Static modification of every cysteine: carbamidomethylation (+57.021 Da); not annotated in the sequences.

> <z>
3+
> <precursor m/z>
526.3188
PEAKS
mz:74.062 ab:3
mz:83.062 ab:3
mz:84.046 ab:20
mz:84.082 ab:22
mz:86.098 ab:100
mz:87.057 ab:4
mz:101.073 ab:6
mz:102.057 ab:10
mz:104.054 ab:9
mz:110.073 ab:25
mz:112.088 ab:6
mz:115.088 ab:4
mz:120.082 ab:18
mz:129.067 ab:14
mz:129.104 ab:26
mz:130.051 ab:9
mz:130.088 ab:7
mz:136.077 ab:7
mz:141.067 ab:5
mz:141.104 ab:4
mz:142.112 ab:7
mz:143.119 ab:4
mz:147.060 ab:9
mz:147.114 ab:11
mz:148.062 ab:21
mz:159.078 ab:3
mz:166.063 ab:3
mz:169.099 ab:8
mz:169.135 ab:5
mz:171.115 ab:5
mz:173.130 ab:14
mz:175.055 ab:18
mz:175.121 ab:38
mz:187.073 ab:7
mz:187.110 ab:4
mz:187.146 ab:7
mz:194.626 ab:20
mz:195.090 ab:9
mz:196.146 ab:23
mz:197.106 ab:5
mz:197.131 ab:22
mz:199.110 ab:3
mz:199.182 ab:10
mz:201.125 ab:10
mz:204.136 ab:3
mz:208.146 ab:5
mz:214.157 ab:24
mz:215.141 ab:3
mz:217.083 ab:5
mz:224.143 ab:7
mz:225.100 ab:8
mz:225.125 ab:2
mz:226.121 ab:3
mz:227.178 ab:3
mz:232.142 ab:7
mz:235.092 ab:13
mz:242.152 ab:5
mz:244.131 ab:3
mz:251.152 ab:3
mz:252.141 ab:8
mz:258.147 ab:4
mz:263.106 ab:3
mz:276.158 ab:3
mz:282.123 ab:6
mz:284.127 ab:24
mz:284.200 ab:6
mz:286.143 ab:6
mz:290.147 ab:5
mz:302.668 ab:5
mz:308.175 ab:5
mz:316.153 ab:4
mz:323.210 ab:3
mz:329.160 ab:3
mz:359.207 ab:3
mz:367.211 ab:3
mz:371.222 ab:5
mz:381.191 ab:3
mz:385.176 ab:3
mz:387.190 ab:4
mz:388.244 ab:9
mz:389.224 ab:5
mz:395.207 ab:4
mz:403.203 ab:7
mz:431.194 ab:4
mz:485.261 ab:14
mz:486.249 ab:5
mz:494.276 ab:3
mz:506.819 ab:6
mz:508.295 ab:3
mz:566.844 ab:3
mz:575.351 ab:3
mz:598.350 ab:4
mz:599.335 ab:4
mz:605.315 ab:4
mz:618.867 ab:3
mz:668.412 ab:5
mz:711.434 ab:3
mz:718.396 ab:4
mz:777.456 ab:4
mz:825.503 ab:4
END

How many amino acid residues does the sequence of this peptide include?
The peptide has 14 residues.

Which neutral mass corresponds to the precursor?
1575.935 Da, where the mass equals 3 times (m/z − 1.00728).

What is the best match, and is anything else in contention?
QIVSHGIIILN[Deamidated]GRR
Match probability: 99%

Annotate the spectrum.
175.12 y1, 388.24 y3, 194.63 y3²⁺, 252.14 y4²⁺, 506.82 y9²⁺, 575.35 y10²⁺, 618.87 y11²⁺, 242.15 b2, 371.22 y3-NH3, 485.26 y4-H2O, 486.25 y4-NH3, 599.34 y5-NH3, 825.50 y7-NH3, 566.84 y10-NH3²⁺, 224.14 b2-H2O, 225.13 b2-NH3, 323.21 b3-H2O, 605.32 b6-NH3, 302.67 b6-H2O²⁺, 718.40 b7-NH3, 359.21 b7-H2O²⁺, 101.07 a1, 214.16 a2, 282.12 internal-SHG, 284.20 internal-GII, 286.14 internal-LN[Deamidated]G, 308.18 internal-HGI, 329.16 internal-N[Deamidated]GR, 381.19 internal-VSHG, 395.21 internal-SHGI, 84.05 imm(Q-NH3), 86.10 imm(L/I), 110.07 imm(H), 112.09 imm(R-NH3)

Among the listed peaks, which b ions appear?
b2.

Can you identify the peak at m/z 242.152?
Peak m/z 242.152 -> b2: the first 2 residues (QI), charge 1+.

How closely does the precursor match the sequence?
The calculated m/z comes out at 526.3142, for an error of +8.7 ppm.